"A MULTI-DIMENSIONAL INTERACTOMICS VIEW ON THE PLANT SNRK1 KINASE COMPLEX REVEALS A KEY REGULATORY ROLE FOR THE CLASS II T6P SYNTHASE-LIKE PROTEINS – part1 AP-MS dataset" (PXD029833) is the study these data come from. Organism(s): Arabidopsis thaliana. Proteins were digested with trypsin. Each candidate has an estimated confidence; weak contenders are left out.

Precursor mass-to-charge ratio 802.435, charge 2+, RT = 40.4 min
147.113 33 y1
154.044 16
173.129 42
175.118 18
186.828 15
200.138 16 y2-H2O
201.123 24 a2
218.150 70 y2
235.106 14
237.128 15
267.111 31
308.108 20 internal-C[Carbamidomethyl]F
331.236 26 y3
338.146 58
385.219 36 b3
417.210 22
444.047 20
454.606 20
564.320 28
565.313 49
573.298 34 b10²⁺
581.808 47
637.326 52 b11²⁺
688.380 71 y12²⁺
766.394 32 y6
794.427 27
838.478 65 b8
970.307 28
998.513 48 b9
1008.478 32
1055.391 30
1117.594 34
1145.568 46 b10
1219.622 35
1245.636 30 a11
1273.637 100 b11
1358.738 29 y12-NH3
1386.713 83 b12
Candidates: {"IDRPSGIVC[Carbamidomethyl]FQIAK": "high"}
Mods: carbamidomethylation on C9; Calculated monoisotopic mass: 1602.8552 Da; Intensity explained: 58%; Bond coverage: 8 of 13; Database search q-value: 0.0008; Observed mass: 1602.855 Da